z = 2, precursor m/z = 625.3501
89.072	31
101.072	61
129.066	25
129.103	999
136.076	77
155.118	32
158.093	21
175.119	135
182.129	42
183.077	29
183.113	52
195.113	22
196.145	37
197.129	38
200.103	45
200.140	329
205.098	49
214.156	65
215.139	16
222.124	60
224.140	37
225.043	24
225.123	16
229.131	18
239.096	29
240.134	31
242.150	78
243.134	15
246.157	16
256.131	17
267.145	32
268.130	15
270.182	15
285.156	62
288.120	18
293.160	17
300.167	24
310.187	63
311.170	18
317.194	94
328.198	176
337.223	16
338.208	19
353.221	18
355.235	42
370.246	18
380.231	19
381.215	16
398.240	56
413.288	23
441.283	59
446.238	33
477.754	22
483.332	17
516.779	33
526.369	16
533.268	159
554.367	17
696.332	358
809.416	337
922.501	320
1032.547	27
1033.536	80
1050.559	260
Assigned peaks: 175.119 y1 +R; 246.157 y2 +A; 317.194 y3 +A; 446.238 y4 +E; 533.268 y5 +S; 696.332 y6 +Y; 809.416 y7 +L; 922.501 y8 +L; 1050.559 y9 +Q; 200.140 b2 +AK; 328.198 b3 +Q; 441.283 b4 +L; 554.367 b5 +L; 158.093 y1-NH3; 229.131 y2-NH3; 300.167 y3-NH3; 1032.547 y9-H2O; 1033.536 y9-NH3; 516.779 y9-H2O++; 182.129 b2-H2O; 183.113 b2-NH3; 310.187 b3-H2O; 311.170 b3-NH3; 413.288 a4; 526.369 a5; 214.156 int(QL-CO); 242.150 int(QL); 288.120 int(SEA); 355.235 int(QLL); 370.246 int(KQL); 483.332 int(KQLL); 101.072 imm(Q); 136.076 imm(Y)
Match: AKQLLYSEAAR
How sure: 99%
Molecular formula: C55H92N16O17
Monoisotopic mass: 1248.6826 Da
Error: +2.4 ppm
Share of listed intensity explained: 62%
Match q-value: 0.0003
Source protein: Chaperonin GroEL (groEL, A0A0K2G9S5)
Residues: 2-12
Organism: Nitrospira moscoviensis

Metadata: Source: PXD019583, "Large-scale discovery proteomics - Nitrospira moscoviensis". Source organism: Nitrospira moscoviensis. The sample: strain: M-1; genome: NZ_CP011801.1; material: cells; medium: NOB mineral salts medium with nitrite; setting: membrane bioreactor, steady state; extract: membrane protein fraction (DDM solubilised). The protease used was trypsin. Measurements were performed with Q Exactive as the instrument.